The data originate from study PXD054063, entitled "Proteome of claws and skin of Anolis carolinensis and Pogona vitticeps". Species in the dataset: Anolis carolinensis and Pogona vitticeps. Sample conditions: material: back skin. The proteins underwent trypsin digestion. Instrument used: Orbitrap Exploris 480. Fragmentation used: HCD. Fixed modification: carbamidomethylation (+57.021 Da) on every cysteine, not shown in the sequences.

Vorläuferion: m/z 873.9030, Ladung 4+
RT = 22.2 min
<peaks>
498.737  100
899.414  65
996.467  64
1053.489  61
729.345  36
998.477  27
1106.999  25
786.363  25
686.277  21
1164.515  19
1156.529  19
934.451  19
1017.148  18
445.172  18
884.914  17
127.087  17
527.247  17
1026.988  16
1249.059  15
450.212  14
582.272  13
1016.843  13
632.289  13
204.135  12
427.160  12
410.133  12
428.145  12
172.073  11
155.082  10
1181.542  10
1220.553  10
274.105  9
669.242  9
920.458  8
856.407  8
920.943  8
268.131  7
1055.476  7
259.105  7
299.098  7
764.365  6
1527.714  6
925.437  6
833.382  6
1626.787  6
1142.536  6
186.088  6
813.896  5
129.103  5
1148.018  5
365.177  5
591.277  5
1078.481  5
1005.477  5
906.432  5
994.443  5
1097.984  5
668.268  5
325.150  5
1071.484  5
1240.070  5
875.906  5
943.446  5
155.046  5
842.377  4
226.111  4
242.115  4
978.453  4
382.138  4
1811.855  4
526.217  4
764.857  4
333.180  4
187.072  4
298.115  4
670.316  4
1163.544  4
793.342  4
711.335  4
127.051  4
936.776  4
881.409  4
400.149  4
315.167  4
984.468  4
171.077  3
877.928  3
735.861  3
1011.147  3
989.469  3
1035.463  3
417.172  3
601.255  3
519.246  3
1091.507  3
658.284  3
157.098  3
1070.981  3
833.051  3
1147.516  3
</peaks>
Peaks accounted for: 204.14 y2+ +GK; 333.18 y3+ +E; 519.25 y5+ +GE; 632.29 y6+ +P[Oxidation]; 729.35 y7+ +P; 365.18 y7++; 786.36 y8+ +G; 899.41 y9+ +P[Oxidation]; 450.21 y9++; 996.47 y10+ +P; 498.74 y10++; 1053.49 y11+ +G; 527.25 y11++; 1181.54 y12+ +Q; 591.28 y12++; 172.07 b2+ +GN; 259.11 b3+ +S; 445.17 b5+ +GE; 686.28 b8+ +P[Oxidation]GA; 1078.48 b24++; 1107.00 b25++ +G; 1156.53 b26++ +V; 1220.55 b27++ +Q; 1249.06 b28++ +G; 833.05 b28+++; 129.10 y1-H2O+; 315.17 y3-H2O+; 711.34 y7-H2O+; 881.41 y9-H2O+; 978.45 y10-H2O+; 1163.54 y12-H2O+; 1164.52 y12-NH3+; 582.27 y12-H2O++; 155.05 b2-NH3+; 298.12 b4-H2O+; 299.10 b4-NH3+; 427.16 b5-H2O+; 428.15 b5-NH3+; 668.27 b8-H2O+; 669.24 b8-NH3+; 1097.98 b25-H2O++; 1147.52 b26-H2O++; 1148.02 b26-NH3++; 1240.07 b28-H2O++; 417.17 a5+; 658.28 a8+; 127.09 internal-GP-CO; 155.08 internal-GP; 157.10 internal-GV; 171.08 internal-P[Oxidation]G; 186.09 internal-QG; 187.07 internal-GE; 242.12 internal-P[Oxidation]GA; 268.13 internal-GPP[Oxidation]; 274.11 internal-SGE; 325.15 internal-GPP[Oxidation]G; 526.22 internal-PP[Oxidation]GEE; 833.38 b28+++ iso1
Likeliest peptide: GNSGEP[Oxidation]GAP[Oxidation]GNKGDTGAKGETGP[Oxidation]AGVQGPP[Oxidation]GPP[Oxidation]GEEGK (40%)